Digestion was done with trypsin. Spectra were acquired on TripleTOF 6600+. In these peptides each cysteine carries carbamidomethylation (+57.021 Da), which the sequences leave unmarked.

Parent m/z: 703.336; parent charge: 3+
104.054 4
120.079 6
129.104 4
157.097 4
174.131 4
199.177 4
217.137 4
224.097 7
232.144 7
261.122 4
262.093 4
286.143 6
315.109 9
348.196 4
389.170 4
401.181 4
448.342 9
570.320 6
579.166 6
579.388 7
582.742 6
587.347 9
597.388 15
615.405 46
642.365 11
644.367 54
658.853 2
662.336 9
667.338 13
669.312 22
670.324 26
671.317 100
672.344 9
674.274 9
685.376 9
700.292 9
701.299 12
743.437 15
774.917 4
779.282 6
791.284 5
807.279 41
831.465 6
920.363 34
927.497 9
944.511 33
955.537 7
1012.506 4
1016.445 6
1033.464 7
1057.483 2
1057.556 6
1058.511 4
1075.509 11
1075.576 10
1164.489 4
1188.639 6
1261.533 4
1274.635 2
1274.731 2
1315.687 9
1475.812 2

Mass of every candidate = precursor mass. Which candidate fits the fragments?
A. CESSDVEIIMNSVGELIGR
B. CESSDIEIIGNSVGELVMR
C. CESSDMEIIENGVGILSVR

CESSDVEIIMNSVGELIGR, option A. b and y ions with a match: 11 for A, 2 for B and 1 for C.

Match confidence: 99%
Fragment annotation: imm. M 104.054 | y2 232.144 | y5-NH3 570.320 | b5 579.166 | y5 587.347 | y12-H2O^2 642.365 | y6 644.367 | y7 743.437 | a7 779.282 | b7 807.279 | b8 920.363 | y9-NH3 927.497 | y9 944.511 | b9 1033.464 | y10-H2O 1057.556 | y10-NH3 1058.511 | b10 1164.489 | y11 1188.639